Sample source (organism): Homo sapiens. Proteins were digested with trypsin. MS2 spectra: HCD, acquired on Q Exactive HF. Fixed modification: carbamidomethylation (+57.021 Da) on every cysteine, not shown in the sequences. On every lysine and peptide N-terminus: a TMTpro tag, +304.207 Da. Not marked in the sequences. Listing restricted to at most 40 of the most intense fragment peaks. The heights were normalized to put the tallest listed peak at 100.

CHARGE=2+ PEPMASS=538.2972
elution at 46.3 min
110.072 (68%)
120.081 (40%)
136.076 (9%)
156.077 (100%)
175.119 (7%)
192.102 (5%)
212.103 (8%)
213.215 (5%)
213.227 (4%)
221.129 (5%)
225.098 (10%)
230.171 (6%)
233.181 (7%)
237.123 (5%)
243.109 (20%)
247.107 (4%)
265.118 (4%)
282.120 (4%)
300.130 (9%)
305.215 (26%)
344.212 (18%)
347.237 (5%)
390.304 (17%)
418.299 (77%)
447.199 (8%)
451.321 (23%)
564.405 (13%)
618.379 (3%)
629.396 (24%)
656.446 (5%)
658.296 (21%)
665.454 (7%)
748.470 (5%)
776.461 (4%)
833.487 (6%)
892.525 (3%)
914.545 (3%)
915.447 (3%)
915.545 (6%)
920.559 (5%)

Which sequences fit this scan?
LPNFGSH
Confidence in the match: confident

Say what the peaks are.
156.077: y1
243.109: y2
300.130: y3
447.199: y4
658.296: y6
418.299: b1
629.396: b3
776.461: b4
833.487: b5
225.098: y2-H2O
282.120: y3-H2O
390.304: a1
748.470: a4
212.103: internal PN
110.072: imm H
120.081: imm F
305.215: tag ion

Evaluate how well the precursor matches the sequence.
Calculated m/z 538.2964 implies an error of +1.5 ppm.

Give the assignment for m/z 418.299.
That's b1 at m/z 418.299, in other words the first residue (L), charge 1+.